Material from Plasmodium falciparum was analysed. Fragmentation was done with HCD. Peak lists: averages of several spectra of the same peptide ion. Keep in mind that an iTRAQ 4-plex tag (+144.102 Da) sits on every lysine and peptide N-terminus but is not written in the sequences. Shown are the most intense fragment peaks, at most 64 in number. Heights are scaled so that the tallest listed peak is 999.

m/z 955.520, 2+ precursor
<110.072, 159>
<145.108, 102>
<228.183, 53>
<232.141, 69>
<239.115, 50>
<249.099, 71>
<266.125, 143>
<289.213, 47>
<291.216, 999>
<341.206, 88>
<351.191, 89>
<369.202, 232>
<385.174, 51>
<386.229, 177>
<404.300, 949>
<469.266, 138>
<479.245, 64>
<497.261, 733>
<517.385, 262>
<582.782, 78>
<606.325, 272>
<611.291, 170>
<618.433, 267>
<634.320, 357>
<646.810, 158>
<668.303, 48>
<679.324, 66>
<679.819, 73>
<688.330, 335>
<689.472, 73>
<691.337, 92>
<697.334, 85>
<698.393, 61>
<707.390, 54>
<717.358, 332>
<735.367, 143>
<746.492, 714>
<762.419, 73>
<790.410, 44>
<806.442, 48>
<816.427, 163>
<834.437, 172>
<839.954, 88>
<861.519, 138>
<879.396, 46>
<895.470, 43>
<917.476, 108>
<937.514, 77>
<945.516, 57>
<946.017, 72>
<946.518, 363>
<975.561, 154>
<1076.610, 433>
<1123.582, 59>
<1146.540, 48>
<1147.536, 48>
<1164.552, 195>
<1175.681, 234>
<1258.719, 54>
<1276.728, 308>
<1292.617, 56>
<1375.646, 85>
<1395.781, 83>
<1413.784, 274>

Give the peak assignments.
110.072 -> immonium H, 145.108 -> cleaved tag, 232.141 -> b1, 239.115 -> int(HT), 266.125 -> int(HQ), 291.216 -> y1, 341.206 -> a2, 351.191 -> b2-H2O, 369.202 -> b2, 404.300 -> y2, 469.266 -> a3, 479.245 -> b3-H2O, 497.261 -> b3, 517.385 -> y3, 582.782 -> b9²⁺, 606.325 -> a4, 611.291 -> b10²⁺, 618.433 -> y4, 634.320 -> b4, 646.810 -> b11²⁺, 688.330 -> b12-H2O²⁺, 689.472 -> y5, 697.334 -> b12²⁺, 698.393 -> y12-H2O²⁺, 707.390 -> y12²⁺, 717.358 -> b5-H2O, 735.367 -> b5, 746.492 -> y6, 762.419 -> y13-H2O²⁺, 806.442 -> a6, 816.427 -> b6-H2O, 834.437 -> b6, 839.954 -> y14²⁺, 861.519 -> y7, 917.476 -> b7-H2O, 946.518 -> prec-H2O²⁺, 975.561 -> y8, 1076.610 -> y9, 1146.540 -> b9-H2O, 1147.536 -> b9-NH3, 1164.552 -> b9, 1175.681 -> y10, 1258.719 -> y11-H2O, 1276.728 -> y11, 1292.617 -> b11, 1375.646 -> b12-H2O, 1395.781 -> y12-H2O, 1413.784 -> y12

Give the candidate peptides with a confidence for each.
SHQHTVTNDGATILK
Estimated confidence: very strong

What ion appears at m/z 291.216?
At m/z 291.216: y1, corresponding to the last residue (K), charge 1+.

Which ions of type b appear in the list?
b1, b2, b3, b4, b5, b6, b9, b10, b11 and b12.